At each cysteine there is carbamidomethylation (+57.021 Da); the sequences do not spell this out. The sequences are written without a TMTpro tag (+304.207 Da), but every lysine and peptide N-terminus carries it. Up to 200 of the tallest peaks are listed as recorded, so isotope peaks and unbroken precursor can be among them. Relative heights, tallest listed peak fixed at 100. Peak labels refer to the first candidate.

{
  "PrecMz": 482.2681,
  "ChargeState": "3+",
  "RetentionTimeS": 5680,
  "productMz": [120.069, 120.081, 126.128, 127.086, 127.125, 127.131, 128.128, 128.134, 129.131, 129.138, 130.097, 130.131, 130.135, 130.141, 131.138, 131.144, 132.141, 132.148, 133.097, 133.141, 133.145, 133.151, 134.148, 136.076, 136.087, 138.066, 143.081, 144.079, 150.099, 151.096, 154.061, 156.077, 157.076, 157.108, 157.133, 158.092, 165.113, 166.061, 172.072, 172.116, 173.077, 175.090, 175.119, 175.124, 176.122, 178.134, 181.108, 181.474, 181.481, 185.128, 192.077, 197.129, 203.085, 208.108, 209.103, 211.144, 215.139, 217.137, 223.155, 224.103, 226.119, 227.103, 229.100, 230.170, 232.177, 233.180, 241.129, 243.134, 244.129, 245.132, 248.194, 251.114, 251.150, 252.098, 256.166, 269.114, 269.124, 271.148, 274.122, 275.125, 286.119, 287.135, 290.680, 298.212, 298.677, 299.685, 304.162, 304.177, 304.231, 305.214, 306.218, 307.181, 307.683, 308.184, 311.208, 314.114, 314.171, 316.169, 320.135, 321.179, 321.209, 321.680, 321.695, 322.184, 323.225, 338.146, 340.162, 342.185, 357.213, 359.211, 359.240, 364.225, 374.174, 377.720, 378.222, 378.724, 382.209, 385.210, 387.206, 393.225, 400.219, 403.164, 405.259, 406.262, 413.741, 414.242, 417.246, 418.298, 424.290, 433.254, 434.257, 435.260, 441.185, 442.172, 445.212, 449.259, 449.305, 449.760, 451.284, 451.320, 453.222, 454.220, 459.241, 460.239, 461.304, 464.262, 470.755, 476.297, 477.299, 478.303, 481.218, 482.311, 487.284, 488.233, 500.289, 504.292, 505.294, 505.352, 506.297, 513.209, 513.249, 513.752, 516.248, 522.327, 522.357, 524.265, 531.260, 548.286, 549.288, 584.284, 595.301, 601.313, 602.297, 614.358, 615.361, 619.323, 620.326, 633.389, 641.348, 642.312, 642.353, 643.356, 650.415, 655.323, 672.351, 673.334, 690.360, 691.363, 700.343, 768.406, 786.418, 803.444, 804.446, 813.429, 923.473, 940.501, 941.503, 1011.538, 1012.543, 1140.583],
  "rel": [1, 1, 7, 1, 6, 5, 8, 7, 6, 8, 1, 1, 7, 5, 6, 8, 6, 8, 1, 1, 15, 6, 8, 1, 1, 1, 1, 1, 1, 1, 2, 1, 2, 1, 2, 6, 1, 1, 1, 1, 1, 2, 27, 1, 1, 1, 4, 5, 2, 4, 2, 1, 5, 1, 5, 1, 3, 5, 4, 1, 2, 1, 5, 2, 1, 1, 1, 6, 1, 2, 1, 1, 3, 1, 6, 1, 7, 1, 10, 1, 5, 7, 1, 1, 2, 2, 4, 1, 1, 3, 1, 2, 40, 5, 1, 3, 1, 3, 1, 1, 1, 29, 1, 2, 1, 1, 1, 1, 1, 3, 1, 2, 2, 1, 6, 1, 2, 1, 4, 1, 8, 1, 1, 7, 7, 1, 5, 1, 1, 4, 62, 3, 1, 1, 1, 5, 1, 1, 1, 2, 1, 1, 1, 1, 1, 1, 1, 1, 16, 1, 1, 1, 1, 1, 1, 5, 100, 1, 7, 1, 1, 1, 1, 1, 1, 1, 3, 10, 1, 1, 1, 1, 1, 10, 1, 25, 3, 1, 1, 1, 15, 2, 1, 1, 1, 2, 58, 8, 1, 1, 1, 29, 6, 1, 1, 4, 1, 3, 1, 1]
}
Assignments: 126.128 = reporter, 127.125 = reporter, 127.131 = reporter, 128.128 = reporter, 128.134 = reporter, 129.131 = reporter, 129.138 = reporter, 130.131 = reporter, 130.135 = reporter, 130.141 = reporter, 131.138 = reporter, 131.144 = reporter, 132.141 = reporter, 132.148 = reporter, 133.141 = reporter, 133.145 = reporter, 133.151 = reporter, 134.148 = reporter, 143.081 = int(AA), 157.108 = y1-H2O, 157.133 = int(LA-CO), 158.092 = y1-NH3, 175.090 = int(AM-CO), 175.119 = y1, 176.122 = y1 iso1, 181.108 = int(AH-CO), 185.128 = int(LA), 203.085 = int(AM), 209.103 = int(AH), 215.139 = int(LE-CO), 217.137 = int(ML-CO), 223.155 = int(HL-CO), 243.134 = int(LE), 245.132 = int(ML), 251.150 = int(HL), 256.166 = int(LAA), 274.122 = int(AAM), 275.125 = int(AAM) iso1, 287.135 = y2-NH3, 304.162 = y2, 305.214 = cleaved tag, 306.218 = cleaved tag iso1, 314.171 = y8³⁺, 316.169 = int(AML), 321.680 = b3²⁺, 322.184 = b3²⁺ iso1, 374.174 = int(MLE), 378.222 = b4²⁺, 378.724 = b4²⁺ iso1, 387.206 = int(LAAM), 393.225 = y7-H2O²⁺, 400.219 = y3-NH3, 406.262 = a1, 413.741 = b5²⁺, 414.242 = b5²⁺ iso1, 417.246 = y3, 434.257 = b1, 435.260 = b1 iso1, 445.212 = int(AMLE), 449.259 = b6²⁺, 449.760 = b6²⁺ iso1, 470.755 = y8²⁺, 477.299 = a2, 478.303 = a2 iso1, 487.284 = b2-H2O, 505.294 = b2, 506.297 = b2 iso1, 531.260 = y4-NH3, 548.286 = y4, 549.288 = y4 iso1, 601.313 = y5-H2O, 602.297 = y5-NH3, 614.358 = a3, 615.361 = a3 iso1, 619.323 = y5, 620.326 = y5 iso1, 642.353 = b3, 643.356 = b3 iso1, 672.351 = y6-H2O, 673.334 = y6-NH3, 690.360 = y6, 691.363 = y6 iso1, 786.418 = y7-NH3, 803.444 = y7, 804.446 = y7 iso1, 923.473 = y8-NH3, 940.501 = y8, 941.503 = y8 iso1, 1011.538 = y9, 1012.543 = y9 iso1
Top hit: EAHLAAMLER (very high, 99%)
Mods: only the fixed ones; Calculated mass: 1443.7829 Da; Error: -0.3 ppm; Matched intensity: 81%; Backbone bonds with an ion: 9 of 9; Measured neutral mass: 1443.782 Da

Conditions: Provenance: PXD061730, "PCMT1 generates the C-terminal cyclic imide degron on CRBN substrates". Organisms in this study: Homo sapiens and Mus musculus. Conditions of this sample: run type: fraction series; material: hippocampus; tmt channels: wild type and Crbn knockout mice (4 each); fraction: 7. The proteins were cleaved with trypsin. Acquired on Orbitrap Eclipse with HCD.